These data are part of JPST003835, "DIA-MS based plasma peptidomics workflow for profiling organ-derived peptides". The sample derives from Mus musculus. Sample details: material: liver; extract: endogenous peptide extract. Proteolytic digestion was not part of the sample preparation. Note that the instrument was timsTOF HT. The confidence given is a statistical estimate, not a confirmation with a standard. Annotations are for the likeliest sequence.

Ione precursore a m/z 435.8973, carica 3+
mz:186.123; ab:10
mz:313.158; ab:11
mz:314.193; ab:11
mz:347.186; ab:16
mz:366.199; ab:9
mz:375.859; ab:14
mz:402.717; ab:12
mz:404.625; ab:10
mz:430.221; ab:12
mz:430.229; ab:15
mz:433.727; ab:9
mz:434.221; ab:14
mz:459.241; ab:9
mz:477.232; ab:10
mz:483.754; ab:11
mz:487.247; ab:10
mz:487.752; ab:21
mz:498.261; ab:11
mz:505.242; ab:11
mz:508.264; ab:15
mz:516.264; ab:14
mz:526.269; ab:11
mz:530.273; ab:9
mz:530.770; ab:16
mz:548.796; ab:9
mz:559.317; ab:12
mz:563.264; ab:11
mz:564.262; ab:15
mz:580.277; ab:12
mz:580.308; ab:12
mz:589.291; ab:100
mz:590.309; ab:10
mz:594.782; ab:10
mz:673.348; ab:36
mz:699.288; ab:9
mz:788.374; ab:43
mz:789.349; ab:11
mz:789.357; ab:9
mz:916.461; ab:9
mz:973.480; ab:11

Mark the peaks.
313.158 → y2 +FF
673.348 → y5 +GFR
788.374 → y6 +D
916.461 → y7 +K
973.480 → y8 +G
487.247 → y8^2
589.291 → y10^2 +GF
186.123 → b2 +KG
580.277 → y10-H2O^2
430.221 → p-NH3^3
508.264 → int. GFRF

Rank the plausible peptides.
  KGFGKDGFRFF (99%)

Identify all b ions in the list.
b2.